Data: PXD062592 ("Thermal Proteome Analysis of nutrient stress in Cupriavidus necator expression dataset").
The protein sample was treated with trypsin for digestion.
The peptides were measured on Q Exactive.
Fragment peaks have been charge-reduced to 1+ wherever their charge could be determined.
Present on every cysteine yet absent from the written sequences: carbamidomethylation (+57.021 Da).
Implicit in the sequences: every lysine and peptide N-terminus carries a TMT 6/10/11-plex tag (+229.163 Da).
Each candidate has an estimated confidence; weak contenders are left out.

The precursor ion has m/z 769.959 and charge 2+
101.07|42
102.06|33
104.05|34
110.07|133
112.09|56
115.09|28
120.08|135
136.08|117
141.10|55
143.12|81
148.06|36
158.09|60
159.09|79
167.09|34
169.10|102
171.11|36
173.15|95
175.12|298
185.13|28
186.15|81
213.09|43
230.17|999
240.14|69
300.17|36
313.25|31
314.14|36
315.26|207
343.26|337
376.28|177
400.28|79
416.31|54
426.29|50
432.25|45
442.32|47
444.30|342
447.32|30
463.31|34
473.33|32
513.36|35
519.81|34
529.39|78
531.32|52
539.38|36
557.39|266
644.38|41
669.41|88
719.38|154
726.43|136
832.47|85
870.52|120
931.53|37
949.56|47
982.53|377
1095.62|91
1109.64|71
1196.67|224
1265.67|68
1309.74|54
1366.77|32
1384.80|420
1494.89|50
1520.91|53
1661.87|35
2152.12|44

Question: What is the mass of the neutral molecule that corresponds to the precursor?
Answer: 1537.903 Da, the result of (m/z minus 1.00728) times 2.

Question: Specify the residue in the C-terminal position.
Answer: Residue: arginine (R).

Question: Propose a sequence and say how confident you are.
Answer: LTLPDTPAALAAR - confident, 99%

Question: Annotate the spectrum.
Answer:
Imm-R-NH3: 112.09
int(PA-CO): 141.10
y1-NH3+: 158.09
int(PA): 169.10
y1+: 175.12
int(AL): 185.13
int(PD): 213.09
tag ion: 230.17
int(PAA): 240.14
y3-NH3+: 300.17
int(PDT): 314.14
a1+: 315.26
b1+: 343.26
a2+: 416.31
b2-H2O+: 426.29
b2+: 444.30
a3+: 529.39
b3-H2O+: 539.38
b3+: 557.39
y7+: 669.41
b6+: 870.52
b7-H2O+: 949.56
y10+: 982.53
y11+: 1095.62
b9+: 1109.64
y12+: 1196.67